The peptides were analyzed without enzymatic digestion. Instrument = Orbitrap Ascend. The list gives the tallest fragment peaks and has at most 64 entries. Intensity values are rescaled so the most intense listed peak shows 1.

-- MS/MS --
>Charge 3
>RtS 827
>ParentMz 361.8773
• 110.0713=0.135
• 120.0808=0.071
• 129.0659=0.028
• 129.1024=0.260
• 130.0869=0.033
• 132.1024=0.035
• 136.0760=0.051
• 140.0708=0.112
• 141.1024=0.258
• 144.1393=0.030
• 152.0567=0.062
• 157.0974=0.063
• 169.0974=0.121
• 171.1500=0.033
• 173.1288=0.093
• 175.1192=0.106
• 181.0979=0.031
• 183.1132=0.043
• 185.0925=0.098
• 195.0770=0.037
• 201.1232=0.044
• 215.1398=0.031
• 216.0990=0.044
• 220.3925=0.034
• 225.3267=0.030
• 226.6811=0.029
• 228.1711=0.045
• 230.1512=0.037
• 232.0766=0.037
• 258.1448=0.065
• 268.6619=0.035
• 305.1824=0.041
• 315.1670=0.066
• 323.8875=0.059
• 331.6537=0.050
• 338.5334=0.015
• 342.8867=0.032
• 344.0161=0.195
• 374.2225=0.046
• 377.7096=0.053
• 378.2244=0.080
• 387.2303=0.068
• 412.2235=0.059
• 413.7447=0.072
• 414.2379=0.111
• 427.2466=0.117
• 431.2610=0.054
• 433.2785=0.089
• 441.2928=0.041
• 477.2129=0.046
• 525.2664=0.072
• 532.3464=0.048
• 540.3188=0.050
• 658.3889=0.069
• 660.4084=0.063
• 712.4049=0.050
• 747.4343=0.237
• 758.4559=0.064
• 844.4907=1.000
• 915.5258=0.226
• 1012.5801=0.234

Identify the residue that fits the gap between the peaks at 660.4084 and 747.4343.
The peaks are 87.0259 apart, matching serine (S) with residue mass 87.0320.

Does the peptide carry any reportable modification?
Nope.

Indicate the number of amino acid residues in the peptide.
11 residues.

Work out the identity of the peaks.
y3 +SKA (305.1824), y4 +K (433.2785), y5 +V (532.3464), y6 +Q (660.4084), y7 +S (747.4343), y7++ (374.2225), y8 +P (844.4907), y9 +A (915.5258), y10 +P (1012.5801), b2 +AP (169.0974), y2-NH3 (201.1232), y8-H2O++ (413.7447), y8-NH3++ (414.2379), a2 (141.1024), int(PS-CO) (157.0974), int(PS) (185.0925), int(SQ) (216.0990), int(VK) (228.1711), int(SQV) (315.1670), int(PSQVK) (540.3188)

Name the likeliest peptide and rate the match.
APAPSQVKSKA
Match confidence: 0.99

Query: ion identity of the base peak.
You are looking at y8 at m/z 844.4907, which corresponds to the last 8 residues (PSQVKSKA), charge 1+.

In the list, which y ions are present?
y3, y4, y5, y6, y7, y8, y9 and y10.